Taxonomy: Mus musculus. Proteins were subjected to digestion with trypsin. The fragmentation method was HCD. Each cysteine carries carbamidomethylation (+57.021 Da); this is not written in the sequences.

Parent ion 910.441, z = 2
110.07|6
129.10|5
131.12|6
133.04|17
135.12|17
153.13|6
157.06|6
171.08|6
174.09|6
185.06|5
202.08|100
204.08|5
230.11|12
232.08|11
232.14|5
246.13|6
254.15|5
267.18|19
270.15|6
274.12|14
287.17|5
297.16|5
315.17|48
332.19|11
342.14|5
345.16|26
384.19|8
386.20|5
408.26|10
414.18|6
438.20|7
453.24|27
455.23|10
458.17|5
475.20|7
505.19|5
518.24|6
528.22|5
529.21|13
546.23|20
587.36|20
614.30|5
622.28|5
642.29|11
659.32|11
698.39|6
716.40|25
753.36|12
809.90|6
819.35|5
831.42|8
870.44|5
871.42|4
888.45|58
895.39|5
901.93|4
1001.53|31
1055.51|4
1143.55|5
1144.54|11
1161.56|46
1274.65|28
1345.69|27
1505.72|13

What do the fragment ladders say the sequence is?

Charge 2+ and m/z 910.441 put the neutral mass of the precursor at 1818.867 Da.

y series from the C-terminal end, starting value H2O + H+ (19.018):
y1 153.13: +134.11 = K(+6.02)
y2 267.18: +114.05 = N
y? 453.24: +186.06 = a gap consistent with W, or A + D, or E + G
y? 587.36: +134.12 = K(+6.02)
y? 716.40: +129.04 = E
y? 831.42: +115.02 = D
y? 888.45: +57.03 = G
y? 1001.53: +113.08 = L/I
y? 1161.56: +160.03 = C(+57.02)
y? 1274.65: +113.09 = L/I
y? 1345.69: +71.04 = A
y? 1505.72: +160.03 = C(+57.02)
Last y ion to whole peptide (MH+): 314.15 = a gap consistent with K + W, or Q + W

From a start of one proton (1.007), the b ions read from the N-terminal end:
b2 202.08: +201.07 = a gap consistent with N + S
b3 315.17: +113.09 = L/I
b4 475.20: +160.03 = C(+57.02)
b5 546.23: +71.03 = A
b6 659.32: +113.09 = L/I
b7 819.35: +160.03 = C(+57.02)

Result: [201.07]LCALCLGDEK(+6)[186.06]NK(+6), incomplete where a mass is shown. I and L are not distinguished.

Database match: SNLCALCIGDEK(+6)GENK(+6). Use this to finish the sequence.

- SN: calculated 201.075, observed 201.07
- GE: calculated 186.064, observed 186.06
Total: 1818.864 Da calculated, 1818.867 Da from the precursor.

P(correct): 0.99
Fragment assignments: 153.13 y1, 267.18 y2, 453.24 y4, 587.36 y5, 716.40 y6, 831.42 y7, 888.45 y8, 1001.53 y9, 1161.56 y10, 1274.65 y11, 1345.69 y12, 1505.72 y13, 753.36 y13²⁺, 809.90 y14²⁺, 202.08 b2, 315.17 b3, 475.20 b4, 546.23 b5, 659.32 b6, 819.35 b7, 135.12 y1-H2O, 698.39 y6-H2O, 870.44 y8-H2O, 871.42 y8-NH3, 1143.55 y10-H2O, 1144.54 y10-NH3, 185.06 b2-NH3, 297.16 b3-H2O, 458.17 b4-NH3, 528.22 b5-H2O, 529.21 b5-NH3, 642.29 b6-NH3, 174.09 a2, 287.17 a3, 518.24 a5, 901.93 parent-NH3²⁺, 204.08 int. CA-CO, 232.08 int. CA, 246.13 int. LC-CO, 274.12 int. LC, 345.16 int. LCA, 505.19 int. CALC, 133.04 imm(C(cam))